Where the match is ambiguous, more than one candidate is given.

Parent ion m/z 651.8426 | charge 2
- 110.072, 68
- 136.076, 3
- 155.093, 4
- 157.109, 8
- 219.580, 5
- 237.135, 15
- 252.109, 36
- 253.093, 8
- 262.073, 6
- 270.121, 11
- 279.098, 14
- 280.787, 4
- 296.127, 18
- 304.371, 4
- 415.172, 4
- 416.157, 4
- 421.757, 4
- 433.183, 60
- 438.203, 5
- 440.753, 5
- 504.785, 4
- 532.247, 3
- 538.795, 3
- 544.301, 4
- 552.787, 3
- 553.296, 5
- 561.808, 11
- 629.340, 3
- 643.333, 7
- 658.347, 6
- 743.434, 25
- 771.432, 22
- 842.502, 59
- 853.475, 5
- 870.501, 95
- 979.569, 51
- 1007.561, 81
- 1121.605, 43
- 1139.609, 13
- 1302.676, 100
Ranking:
1. RQMKNIVHNY | 99%
Calculated monoisotopic mass: 1301.6663 Da
Mass error: +3.4 ppm
Backbone bonds with an ion: 6 of 9
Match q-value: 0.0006
Protein match: Epsin-1 (EPN1, Q9Y6I3)
Taxon: Homo sapiens
Observed mass: 1301.671 Da
Explained peaks: 296.127 = y2 | 433.183 = y3 | 544.301 = b4 | 658.347 = b5 | 771.432 = b6 | 870.501 = b7 | 1007.561 = b8 | 1121.605 = b9 | 279.098 = y2-17 | 415.172 = y3-18 | 416.157 = y3-17 | 853.475 = b7-17 | 552.787 = b9-17^2 | 743.434 = a6 | 842.502 = a7 | 979.569 = a8 | 643.333 = precursor-17^2 | 1302.676 = precursor | 237.135 = int VH | 252.109 = int HN | 110.072 = imm H | 136.076 = imm Y

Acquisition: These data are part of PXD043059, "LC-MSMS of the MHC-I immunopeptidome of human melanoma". Sample organism: Homo sapiens. Proteolytic digestion was not part of the sample preparation. The instrument in this experiment was orbitrap.